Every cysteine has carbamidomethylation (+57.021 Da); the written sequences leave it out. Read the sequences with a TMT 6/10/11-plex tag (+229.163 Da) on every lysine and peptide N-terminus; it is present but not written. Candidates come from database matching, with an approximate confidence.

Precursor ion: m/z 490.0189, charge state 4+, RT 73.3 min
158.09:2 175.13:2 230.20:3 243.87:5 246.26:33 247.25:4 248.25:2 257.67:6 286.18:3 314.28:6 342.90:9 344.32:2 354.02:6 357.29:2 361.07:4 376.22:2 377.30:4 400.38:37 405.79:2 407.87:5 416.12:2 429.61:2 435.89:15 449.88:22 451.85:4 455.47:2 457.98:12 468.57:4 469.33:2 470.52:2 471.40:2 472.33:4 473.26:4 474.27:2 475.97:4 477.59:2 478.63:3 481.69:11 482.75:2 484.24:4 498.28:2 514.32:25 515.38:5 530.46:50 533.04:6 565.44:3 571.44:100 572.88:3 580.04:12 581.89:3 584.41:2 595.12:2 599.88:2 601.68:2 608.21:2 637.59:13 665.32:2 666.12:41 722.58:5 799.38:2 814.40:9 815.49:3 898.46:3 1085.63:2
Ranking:
#1 FHLGDVPKEDDAR - 0.99
Mods: only the fixed ones
Calculated mass: 1956.0471 Da
Explained intensity: 72%
Bonds covered: 10 of 12
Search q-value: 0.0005
Organism: Paratrimastix pyriformis
Explained peaks: 175.13 y1+; 246.26 y2+; 257.67 b2++; 314.28 b3++; 342.90 b4++; 361.07 y3+; 377.30 b1+; 400.38 b5++; 449.88 b6++; 481.69 y6++; 514.32 b2+; 515.38 b2+ 13C; 530.46 y7++; 571.44 b11+++; 580.04 y8++; 637.59 y9++; 666.12 y10++; 722.58 y11++; 898.46 b6+

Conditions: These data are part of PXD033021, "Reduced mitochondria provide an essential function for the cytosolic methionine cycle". Sample origin: Paratrimastix pyriformis. Proteolysis: trypsin. Note that the data were acquired on Orbitrap Fusion with CID fragmentation. Low-resolution MS/MS; allow 0.5 m/z on fragment masses.